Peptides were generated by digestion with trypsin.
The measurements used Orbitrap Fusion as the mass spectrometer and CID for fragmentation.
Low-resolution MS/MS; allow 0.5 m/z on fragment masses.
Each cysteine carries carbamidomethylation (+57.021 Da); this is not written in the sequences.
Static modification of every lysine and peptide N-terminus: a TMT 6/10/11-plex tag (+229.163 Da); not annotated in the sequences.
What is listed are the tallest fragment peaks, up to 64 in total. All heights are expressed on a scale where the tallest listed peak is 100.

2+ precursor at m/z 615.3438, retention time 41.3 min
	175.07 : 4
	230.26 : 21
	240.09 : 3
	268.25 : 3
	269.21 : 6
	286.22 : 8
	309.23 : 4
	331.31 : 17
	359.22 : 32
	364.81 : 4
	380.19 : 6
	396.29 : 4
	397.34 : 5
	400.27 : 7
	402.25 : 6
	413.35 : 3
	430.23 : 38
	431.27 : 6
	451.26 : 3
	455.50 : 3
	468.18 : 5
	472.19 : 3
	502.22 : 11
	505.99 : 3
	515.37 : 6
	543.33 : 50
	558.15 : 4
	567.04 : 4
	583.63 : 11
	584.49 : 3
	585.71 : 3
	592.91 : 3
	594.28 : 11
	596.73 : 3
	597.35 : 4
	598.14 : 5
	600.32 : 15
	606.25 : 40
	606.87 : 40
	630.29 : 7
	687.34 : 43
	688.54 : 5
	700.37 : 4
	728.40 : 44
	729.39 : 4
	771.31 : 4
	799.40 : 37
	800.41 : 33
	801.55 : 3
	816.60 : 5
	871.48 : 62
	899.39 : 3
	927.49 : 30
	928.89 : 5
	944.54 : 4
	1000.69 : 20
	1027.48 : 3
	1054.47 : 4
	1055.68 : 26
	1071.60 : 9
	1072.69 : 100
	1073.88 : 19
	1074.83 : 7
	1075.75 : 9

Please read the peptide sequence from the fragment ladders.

The precursor ion (m/z 615.3438, charge 2+) has a neutral mass of 1228.673 Da.

y ions: C-terminus first, starting mass water plus a proton (19.018):
y1 175.07: +156.05 = R
y3 431.27: +256.20 = a gap consistent with Q + Q
y4 502.22: +70.95 = A
y5 630.29: +128.07 = Q
y6 687.34: +57.05 = G
y7 800.41: +113.07 = L/I
y8 871.48: +71.07 = A
Taking the last y ion from MH+ leaves 358.20 = E with the terminal +229.16

b series, N-terminal end first, starting from the mass of a proton (1.007):
b1 359.22: +358.21 = E with the terminal +229.16
b2 430.23: +71.01 = A
b3 543.33: +113.10 = L/I
b4 600.32: +56.99 = G
b5 728.40: +128.08 = Q
b6 799.40: +71.00 = A
b7 927.49: +128.09 = Q
b8 1055.68: +128.19 = Q
Subtract the last b ion from the whole peptide (MH+, less water): 155.99 = R

Calculated mass 1228.673 Da; matched peptide EALGQAQQR. Note that the steps do not separate L from I.

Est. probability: 0.99
Assignments: y1 = 175.07, y2-NH3 = 286.22, a1 = 331.31, b1 = 359.22, a2 = 402.25, b2 = 430.23, y3 = 431.27, y4 = 502.22, a3 = 515.37, b3 = 543.33, b4 = 600.32, prec-H2O++ = 606.25, y5 = 630.29, y6 = 687.34, y6 isotope = 688.54, a5 = 700.37, b5 = 728.40, b5 isotope = 729.39, b6 = 799.40, y7 = 800.41, y7 isotope = 801.55, y8 = 871.48, b7 = 927.49, b8 = 1055.68